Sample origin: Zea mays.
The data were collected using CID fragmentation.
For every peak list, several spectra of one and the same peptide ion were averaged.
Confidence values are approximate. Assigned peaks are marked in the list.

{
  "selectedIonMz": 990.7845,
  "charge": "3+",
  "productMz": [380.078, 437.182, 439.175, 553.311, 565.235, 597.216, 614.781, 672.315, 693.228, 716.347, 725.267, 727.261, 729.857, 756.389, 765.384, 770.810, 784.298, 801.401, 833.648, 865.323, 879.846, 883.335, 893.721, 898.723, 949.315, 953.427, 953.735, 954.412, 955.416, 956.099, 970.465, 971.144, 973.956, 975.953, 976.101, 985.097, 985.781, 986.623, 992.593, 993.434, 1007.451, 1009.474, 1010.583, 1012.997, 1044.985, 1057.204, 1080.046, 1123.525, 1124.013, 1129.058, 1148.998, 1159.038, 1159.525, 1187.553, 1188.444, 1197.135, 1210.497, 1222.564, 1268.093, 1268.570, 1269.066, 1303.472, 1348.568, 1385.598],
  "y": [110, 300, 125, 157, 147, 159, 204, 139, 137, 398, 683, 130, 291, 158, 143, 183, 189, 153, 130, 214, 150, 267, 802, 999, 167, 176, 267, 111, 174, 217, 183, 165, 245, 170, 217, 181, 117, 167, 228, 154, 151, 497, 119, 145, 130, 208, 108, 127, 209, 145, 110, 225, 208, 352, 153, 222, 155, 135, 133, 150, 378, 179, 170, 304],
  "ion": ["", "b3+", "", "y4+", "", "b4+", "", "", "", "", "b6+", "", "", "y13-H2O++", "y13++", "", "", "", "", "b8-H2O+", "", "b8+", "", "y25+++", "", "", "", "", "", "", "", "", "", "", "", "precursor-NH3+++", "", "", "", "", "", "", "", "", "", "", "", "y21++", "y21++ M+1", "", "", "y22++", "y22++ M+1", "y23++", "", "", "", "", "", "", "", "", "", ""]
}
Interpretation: IYC(+57.02)C(+57.02)GAGTAADTEAVTDM(+15.99)VSSQLQLHR - fairly confident
Modifications: carbamidomethylation on C3, carbamidomethylation on C4 and oxidation on M18